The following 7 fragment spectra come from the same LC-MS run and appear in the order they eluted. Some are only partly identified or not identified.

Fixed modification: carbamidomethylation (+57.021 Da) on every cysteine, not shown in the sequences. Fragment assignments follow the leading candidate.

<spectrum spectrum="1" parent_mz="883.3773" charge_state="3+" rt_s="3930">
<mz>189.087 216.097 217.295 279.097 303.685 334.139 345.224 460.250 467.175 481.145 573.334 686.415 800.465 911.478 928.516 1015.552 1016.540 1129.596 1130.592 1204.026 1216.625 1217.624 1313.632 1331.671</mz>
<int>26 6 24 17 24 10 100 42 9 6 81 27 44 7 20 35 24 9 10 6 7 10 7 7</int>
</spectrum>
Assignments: 345.22 y3, 460.25 y4, 573.33 y5, 686.42 y6, 800.47 y7, 928.52 y8, 1015.55 y9, 1129.60 y10, 1216.63 y11, 189.09 b2, 467.18 b4, 1313.63 y12-NH3, 334.14 b3-H2O, 216.10 internal TN, 279.10 internal YD, 1130.59 y10 isotope, 1217.62 y11 isotope
Best hit: STYDSDDTSDETNSNSQNIIDGIR as its M+1 isotope (65%); else STYDSDDTSDETN[Deamidated]SNSQNIIDGIR (20%); else another sequence or form (15%)

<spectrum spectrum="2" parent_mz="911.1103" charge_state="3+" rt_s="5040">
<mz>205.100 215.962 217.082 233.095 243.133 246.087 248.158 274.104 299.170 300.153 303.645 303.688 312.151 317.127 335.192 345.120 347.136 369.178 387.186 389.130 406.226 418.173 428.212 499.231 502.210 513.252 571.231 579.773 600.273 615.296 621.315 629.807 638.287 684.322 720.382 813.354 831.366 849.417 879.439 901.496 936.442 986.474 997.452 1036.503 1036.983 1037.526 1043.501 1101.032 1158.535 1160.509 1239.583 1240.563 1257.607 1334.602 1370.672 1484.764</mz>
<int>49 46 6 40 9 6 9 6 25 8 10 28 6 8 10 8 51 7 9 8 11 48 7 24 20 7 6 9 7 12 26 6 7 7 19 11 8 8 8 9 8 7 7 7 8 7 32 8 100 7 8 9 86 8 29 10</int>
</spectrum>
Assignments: 248.16 y2, 335.19 y3, 406.23 y4, 621.32 y6, 720.38 y7, 849.42 y8, 986.47 y9, 1043.50 y10, 1158.54 y11, 579.77 y11 2+, 1257.61 y12, 1370.67 y13, 936.44 y18 2+, 1036.50 y20 2+, 1101.03 y21 2+, 233.10 b2, 347.14 b3, 418.17 b4, 1239.58 y12-H2O, 1240.56 y12-NH3, 513.25 b5-H2O, 997.45 b19-H2O 2+, 205.10 a2, 217.08 internal ES, 243.13 internal LE, 246.09 internal MN, 299.17 internal NAL, 300.15 internal GEL, 317.13 internal MNA, 387.19 internal SGEL, 389.13 internal DSGE, 428.21 internal NALE
Best hit: TMNALESIDSGELIVN[Deamidated]GHEVTNASTK (99%)

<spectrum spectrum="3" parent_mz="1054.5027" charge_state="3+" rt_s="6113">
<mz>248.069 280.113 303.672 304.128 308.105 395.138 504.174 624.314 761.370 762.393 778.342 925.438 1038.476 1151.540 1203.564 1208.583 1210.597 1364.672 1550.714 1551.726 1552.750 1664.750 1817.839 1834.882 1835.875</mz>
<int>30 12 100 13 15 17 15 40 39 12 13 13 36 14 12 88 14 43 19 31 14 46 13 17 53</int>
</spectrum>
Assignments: 624.31 y5, 761.37 y6, 1038.48 y8, 1208.58 y10, 1364.67 y12, 1834.88 y17, 1817.84 y17-NH3, 248.07 internal SC, 308.11 internal CF, 395.14 internal SCF, 1835.88 y17 isotope
Best hit: LASCFIDSM[Oxidation]ATLGINGEGVGLNYHCGLFK as its M+1 isotope (85%); else LASCFIDSM[Oxidation]ATLGIN[Deamidated]GEGVGLNYHCGLFK (5%)
Deamidation and a 13C precursor both add about 1 Da.

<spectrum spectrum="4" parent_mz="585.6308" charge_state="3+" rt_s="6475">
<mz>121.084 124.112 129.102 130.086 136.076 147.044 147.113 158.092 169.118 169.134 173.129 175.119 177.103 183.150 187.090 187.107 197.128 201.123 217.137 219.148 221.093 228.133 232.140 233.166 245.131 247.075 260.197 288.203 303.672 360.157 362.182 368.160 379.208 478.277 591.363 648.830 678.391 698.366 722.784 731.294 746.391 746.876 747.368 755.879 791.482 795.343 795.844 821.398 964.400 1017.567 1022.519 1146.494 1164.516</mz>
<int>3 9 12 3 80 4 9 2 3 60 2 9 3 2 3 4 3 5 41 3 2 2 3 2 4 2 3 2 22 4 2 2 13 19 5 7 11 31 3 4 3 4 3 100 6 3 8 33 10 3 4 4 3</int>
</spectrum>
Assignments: 175.12 y1, 232.14 y2, 379.21 y3, 478.28 y4, 591.36 y5, 678.39 y6, 791.48 y7, 1017.57 y9, 648.83 y11 2+, 698.37 y12 2+, 755.88 y13 2+, 821.40 y14 2+, 245.13 b2, 360.16 b3, 964.40 b8, 1164.52 b10, 158.09 y1-NH3, 362.18 y3-NH3, 746.88 y13-H2O 2+, 747.37 y13-NH3 2+, 217.14 a2, 173.13 internal LS-CO, 201.12 internal LS, 247.08 internal MD
Best hit: LMDVEQPELSIVFGR and a sodium ion in place of a proton (+21.982 Da), position not fixed by the fragments (90%)

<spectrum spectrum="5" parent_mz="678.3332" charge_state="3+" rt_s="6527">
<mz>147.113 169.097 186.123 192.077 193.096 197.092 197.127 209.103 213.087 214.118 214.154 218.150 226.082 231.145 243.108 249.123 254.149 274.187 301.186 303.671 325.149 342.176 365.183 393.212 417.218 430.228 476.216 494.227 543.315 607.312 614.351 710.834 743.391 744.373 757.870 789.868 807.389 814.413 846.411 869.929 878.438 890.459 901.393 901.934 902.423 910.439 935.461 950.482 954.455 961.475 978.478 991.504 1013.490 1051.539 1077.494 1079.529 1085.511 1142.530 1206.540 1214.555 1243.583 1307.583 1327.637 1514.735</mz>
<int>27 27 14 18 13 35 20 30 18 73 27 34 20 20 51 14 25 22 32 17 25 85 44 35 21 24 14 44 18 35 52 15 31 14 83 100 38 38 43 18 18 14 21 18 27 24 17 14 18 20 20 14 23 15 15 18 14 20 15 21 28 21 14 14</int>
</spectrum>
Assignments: 147.11 y1, 218.15 y2, 365.18 y3, 494.23 y4, 607.31 y5, 807.39 y7, 954.46 y8, 1206.54 y10, 1307.58 y11, 710.83 y12 2+, 789.87 y14 2+, 846.41 y15 2+, 910.44 y16 2+, 214.12 b2, 342.18 b3, 978.48 b9, 1079.53 b10, 301.19 y3-CH4SO, 430.23 y4-CH4SO, 476.22 y4-H2O, 543.32 y5-CH4SO, 614.35 y6-CH4SO, 743.39 y7-CH4SO, 890.46 y8-CH4SO, 991.50 y9-CH4SO, 1142.53 y10-CH4SO, 1243.58 y11-CH4SO, 1514.74 y14-CH4SO, 757.87 y14-CH4SO 2+, 814.41 y15-CH4SO 2+, 878.44 y16-CH4SO 2+, 901.93 y16-NH3 2+, 197.09 b2-NH3, 325.15 b3-NH3, 186.12 a2, 1051.54 a10, 243.11 internal NQ, 249.12 internal TF
Best hit: VNQIGTLTETFEAIEM[Oxidation]AK with a sodium ion in place of a proton (+21.982 Da); the site is not settled (90%)

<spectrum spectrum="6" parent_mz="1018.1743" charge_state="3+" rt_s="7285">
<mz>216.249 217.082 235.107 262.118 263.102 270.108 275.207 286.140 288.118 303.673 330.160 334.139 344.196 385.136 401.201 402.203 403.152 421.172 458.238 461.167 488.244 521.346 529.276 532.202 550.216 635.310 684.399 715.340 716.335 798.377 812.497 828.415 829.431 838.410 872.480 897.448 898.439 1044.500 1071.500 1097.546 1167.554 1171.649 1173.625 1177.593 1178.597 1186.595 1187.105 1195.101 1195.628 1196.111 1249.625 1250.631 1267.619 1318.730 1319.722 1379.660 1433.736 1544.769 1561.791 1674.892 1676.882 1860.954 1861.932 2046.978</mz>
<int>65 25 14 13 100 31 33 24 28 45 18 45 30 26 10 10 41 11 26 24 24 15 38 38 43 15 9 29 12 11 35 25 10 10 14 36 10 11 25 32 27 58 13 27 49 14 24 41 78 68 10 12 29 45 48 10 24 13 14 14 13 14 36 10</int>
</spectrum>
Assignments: 275.21 y2, 521.35 y4, 684.40 y5, 812.50 y6, 1171.65 y9, 1318.73 y10, 1433.74 y11, 1561.79 y12, 1674.89 y13, 1860.95 y15, 1195.10 y20 2+, 263.10 b2, 334.14 b3, 421.17 b4, 550.22 b5, 1544.77 y12-NH3, 829.43 y13-NH3 2+, 1186.60 y20-NH3 2+, 532.20 b5-H2O, 235.11 a2, 270.11 internal ASE-H2O, 288.12 internal ASE, 344.20 internal PVF, 401.20 internal ASEI, 458.24 internal PVFN, 529.28 internal PVFNA, 798.38 internal PFDKYF, 1187.11 y20-NH3 2+ isotope
Best hit: FDASEIPVFNAGEIQDFPFDKYFVKK as its M+1 isotope (85%); else FDASEIPVFN[Deamidated]AGEIQDFPFDKYFVKK (5%)

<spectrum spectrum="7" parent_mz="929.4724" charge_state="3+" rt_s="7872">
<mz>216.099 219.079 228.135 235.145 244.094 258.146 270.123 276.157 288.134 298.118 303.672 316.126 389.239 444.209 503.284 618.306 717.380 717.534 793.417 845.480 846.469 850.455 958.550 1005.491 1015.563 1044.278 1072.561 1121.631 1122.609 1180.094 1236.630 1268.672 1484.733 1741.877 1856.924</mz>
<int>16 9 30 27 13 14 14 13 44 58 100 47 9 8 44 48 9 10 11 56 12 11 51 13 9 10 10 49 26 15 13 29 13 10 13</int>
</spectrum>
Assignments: 276.16 y2, 389.24 y3, 503.28 y4, 618.31 y5, 717.38 y6, 793.42 y13 2+, 316.13 b2, 258.15 y2-H2O, 298.12 b2-H2O, 288.13 a2, 444.21 internal INTD
Best hit: EWINTDLTDLGQIRDWLVN[Deamidated]NIEK (85%); else another sequence or form (15%)

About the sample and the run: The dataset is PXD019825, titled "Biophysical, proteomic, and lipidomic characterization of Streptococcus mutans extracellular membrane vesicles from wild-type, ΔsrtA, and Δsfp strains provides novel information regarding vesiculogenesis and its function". Origin (species): Streptococcus mutans serotype C. Sample conditions: material: cytoplasmic membrane; medium: Terleckyj defined medium; genotype: wild type. Digestion was done with trypsin. Spectra were acquired on Q Exactive HF.